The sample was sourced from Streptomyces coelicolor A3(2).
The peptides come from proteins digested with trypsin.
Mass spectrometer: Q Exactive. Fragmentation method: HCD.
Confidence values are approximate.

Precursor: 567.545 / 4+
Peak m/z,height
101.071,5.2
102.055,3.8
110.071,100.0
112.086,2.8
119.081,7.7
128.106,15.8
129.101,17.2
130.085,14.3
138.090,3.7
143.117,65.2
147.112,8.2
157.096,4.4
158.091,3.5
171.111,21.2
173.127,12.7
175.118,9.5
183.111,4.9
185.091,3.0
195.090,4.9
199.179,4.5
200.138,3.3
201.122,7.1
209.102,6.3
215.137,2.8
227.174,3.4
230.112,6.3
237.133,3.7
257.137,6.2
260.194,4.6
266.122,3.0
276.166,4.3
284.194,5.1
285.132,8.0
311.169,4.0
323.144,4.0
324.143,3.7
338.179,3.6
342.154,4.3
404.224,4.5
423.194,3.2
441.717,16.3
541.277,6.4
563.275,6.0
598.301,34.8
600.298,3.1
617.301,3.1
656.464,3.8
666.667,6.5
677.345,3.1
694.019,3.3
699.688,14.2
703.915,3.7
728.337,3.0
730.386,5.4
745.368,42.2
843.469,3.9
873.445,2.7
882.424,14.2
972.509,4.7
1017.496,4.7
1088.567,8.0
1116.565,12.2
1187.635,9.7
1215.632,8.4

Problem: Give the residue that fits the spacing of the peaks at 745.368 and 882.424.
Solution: Measured gap 137.056 versus residue mass 137.059: a match to histidine (H).

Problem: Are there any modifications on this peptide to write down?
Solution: Modifications to report: none.

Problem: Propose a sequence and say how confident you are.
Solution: AVVTMRELLESGVHFGHQTR
Posterior probability: 99%

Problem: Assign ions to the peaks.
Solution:
imm H 110.071
a2 143.117
y6 745.368
y5 598.301
b2 171.111
internal GV-CO 129.101
y7 2+ 441.717
y18 3+ 699.688
y7 882.424
internal VT-CO 173.127
y1 175.118
internal HF 285.132
internal VT 201.122
y17 3+ 666.667
y4 541.277
internal QT 230.112
internal HF-CO 257.137
y10 2+ 563.275
imm Q 101.071
internal VT-H2O 183.111
y3 404.224
internal LL-CO 199.179
internal GV 157.096
y2 276.166
internal HFG 342.154
internal GHQ 323.144
imm E 102.055
internal VH 237.133
y1-NH3 158.091
internal LL 227.174
internal HQ 266.122
y6-NH3 728.337
imm R-NH3 112.086

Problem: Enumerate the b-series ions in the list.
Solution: b2.

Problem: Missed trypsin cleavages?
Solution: Count: 1. Location: after R6.